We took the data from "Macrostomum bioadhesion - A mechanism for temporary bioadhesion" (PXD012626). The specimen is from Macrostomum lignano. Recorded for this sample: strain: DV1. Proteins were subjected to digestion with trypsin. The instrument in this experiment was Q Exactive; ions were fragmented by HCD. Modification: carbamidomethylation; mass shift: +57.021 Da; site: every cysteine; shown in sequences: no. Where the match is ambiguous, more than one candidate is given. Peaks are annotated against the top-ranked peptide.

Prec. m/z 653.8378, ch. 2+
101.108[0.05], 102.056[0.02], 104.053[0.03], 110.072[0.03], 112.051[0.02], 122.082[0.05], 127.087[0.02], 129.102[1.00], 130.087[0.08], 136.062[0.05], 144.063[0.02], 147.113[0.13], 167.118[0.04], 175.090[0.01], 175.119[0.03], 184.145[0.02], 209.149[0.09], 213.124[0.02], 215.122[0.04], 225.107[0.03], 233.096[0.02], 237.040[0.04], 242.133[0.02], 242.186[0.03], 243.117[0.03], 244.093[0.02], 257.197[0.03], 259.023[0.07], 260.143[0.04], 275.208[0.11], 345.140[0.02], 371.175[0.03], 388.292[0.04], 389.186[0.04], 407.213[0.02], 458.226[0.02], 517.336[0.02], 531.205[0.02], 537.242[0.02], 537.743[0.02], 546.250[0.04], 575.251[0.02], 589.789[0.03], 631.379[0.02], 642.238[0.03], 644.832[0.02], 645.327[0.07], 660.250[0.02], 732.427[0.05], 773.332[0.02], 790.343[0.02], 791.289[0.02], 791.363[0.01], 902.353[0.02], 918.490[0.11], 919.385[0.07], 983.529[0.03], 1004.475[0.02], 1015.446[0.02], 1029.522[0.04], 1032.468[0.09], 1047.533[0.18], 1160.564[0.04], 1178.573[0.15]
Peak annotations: [(147.113, "y1 +K"), (275.208, "y2 +K"), (388.292, "y3 +L"), (517.336, "y4 +E"), (631.379, "y5 +N"), (732.427, "y6 +T"), (918.490, "y8 +GE"), (1047.533, "y9 +E"), (1178.573, "y10 +M"), (589.789, "y10^2"), (260.143, "b2 +KM"), (389.186, "b3 +E"), (575.251, "b5 +GE"), (790.343, "b7 +TN"), (919.385, "b8 +E"), (1032.468, "b9 +L"), (1160.564, "b10 +K"), (129.102, "y1-H2O"), (130.087, "y1-NH3"), (257.197, "y2-H2O"), (1029.522, "y9-H2O"), (242.133, "b2-H2O"), (243.117, "b2-NH3"), (371.175, "b3-H2O"), (902.353, "b8-NH3"), (1015.446, "b9-NH3"), (101.108, "a1"), (1004.475, "a9"), (644.832, "p-H2O^2"), (645.327, "p-NH3^2"), (242.186, "int LK"), (244.093, "int NE"), (345.140, "int ETN"), (458.226, "int TNEL"), (102.056, "imm E"), (104.053, "imm M")]
Likeliest peptide: KMEGETNELKK
ID confidence: 99%
Calculated monoisotopic mass: 1305.6599 Da
Precursor error: +0.9 ppm
Bonds covered: 9 of 10
Observed mass: 1305.661 Da